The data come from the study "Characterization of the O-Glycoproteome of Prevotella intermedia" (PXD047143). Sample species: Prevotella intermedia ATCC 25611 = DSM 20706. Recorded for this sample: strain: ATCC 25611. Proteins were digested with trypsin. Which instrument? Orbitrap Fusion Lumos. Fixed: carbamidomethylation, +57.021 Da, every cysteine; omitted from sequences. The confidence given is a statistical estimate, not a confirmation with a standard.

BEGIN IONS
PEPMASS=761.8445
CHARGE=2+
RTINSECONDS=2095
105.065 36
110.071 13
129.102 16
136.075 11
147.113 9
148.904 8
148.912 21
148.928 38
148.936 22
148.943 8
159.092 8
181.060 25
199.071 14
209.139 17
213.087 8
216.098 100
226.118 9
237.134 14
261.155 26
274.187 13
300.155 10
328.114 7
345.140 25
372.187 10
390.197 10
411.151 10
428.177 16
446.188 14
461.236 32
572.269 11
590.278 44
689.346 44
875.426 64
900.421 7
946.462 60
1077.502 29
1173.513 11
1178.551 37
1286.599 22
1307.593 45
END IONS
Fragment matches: 147.113 [y(1)], 261.155 [y(2)], 390.197 [y(3)], 461.236 [y(4)], 590.278 [y(5)], 689.346 [y(6)], 875.426 [y(7)], 946.462 [y(8)], 1077.502 [y(9)], 1178.551 [y(10)], 1307.593 [y(11)], 216.098 [b(2)], 345.140 [b(3)], 446.188 [b(4)], 129.102 [y(1)-H2O], 372.187 [y(3)-H2O], 572.269 [y(5)-H2O], 199.071 [b(2)-NH3], 328.114 [b(3)-NH3], 428.177 [b(4)-H2O], 300.155 [internal-VEA], 159.092 [imm(W)]
Assignment: SQETMAWVEAENK
Match confidence: 99%
PTMs: none
Calculated monoisotopic mass: 1521.6770 Da
Explained intensity: 68%
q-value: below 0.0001
Stretches of unproven order: S1-Q2